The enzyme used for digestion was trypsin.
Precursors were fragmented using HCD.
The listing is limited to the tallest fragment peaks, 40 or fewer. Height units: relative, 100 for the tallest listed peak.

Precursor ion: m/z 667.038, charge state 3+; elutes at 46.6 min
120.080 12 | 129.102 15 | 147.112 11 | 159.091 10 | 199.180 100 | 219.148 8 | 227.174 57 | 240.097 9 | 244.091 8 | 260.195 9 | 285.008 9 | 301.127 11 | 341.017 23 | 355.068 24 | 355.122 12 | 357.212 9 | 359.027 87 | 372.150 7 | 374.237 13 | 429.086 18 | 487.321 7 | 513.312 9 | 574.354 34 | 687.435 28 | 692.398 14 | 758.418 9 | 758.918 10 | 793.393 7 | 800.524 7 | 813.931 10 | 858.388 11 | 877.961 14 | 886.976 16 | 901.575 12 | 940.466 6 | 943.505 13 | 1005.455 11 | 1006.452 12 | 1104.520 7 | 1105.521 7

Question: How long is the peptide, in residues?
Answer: A total of 17 residues.

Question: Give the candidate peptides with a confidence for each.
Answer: ILEQDQQDKTLLSLNLK (prob. 0.99)

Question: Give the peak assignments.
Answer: y1 at 147.112, y2 at 260.195, y3 at 374.237, y4 at 487.321, y5 at 574.354, y6 at 687.435, y7 at 800.524, y8 at 901.575, y13++ at 758.418, y15++ at 886.976, y16++ at 943.505, b2 at 227.174, y1-H2O at 129.102, y3-NH3 at 357.212, y12-NH3++ at 692.398, y14-NH3++ at 813.931, y15-H2O++ at 877.961, a2 at 199.180, int QD at 244.091, int QDQ at 372.150, y13++ 13C at 758.918

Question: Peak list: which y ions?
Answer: y1, y2, y3, y4, y5, y6, y7, y8, y13, y15 and y16.

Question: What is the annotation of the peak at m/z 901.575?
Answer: The identity of the m/z 901.575 peak is y8: the last 8 residues (TLLSLNLK), charge 1+.

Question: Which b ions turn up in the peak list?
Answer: b2.